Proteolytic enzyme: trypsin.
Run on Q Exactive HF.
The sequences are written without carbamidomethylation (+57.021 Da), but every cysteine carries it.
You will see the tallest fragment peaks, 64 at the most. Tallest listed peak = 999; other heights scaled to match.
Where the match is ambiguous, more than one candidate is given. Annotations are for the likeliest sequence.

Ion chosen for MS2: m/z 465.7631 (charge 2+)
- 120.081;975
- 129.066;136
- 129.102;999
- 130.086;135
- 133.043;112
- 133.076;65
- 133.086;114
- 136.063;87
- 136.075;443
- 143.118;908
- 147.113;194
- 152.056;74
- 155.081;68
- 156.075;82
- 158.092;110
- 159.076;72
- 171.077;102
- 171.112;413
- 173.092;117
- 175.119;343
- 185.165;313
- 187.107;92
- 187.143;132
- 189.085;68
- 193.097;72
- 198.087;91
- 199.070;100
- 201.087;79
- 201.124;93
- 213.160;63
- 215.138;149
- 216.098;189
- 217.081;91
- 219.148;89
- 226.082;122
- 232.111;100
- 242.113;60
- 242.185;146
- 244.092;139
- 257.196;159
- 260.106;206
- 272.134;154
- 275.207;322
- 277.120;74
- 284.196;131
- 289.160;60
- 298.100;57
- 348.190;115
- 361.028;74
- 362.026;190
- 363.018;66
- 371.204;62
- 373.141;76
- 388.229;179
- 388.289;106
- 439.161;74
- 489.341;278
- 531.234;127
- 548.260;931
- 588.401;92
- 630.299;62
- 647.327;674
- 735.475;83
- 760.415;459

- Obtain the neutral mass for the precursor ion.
  The calculation (m/z − 1.00728) × 2 returns 929.512 Da.

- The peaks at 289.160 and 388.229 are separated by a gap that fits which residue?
  Between the peaks lies a gap of 99.069, matching valine (V), for which the residue mass is 99.068.

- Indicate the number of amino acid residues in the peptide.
  Number of residues: 8.

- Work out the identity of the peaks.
  175.119 [y1 +R] | 289.160 [y2 +N] | 388.229 [y3 +V] | 548.260 [y4 +C] | 647.327 [y5 +V] | 760.415 [y6 +L] | 171.112 [b2 +GI] | 284.196 [b3 +L] | 158.092 [y1-NH3] | 272.134 [y2-NH3] | 371.204 [y3-NH3] | 531.234 [y4-NH3] | 630.299 [y5-NH3] | 143.118 [a2] | 133.043 [imm C(cam)]

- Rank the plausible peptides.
  GILVCVNR (very strong)

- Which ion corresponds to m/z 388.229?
  At m/z 388.229 the ion is y3, which denotes the last 3 residues (VNR), charge 1+.

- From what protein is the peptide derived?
  Polymorphic outer membrane protein (PROFUN_03468, A0A2P6MN65, Planoprotostelium fungivorum), residues 374 to 381.

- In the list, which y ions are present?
  y1, y2, y3, y4, y5 and y6.

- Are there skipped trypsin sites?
  No, none.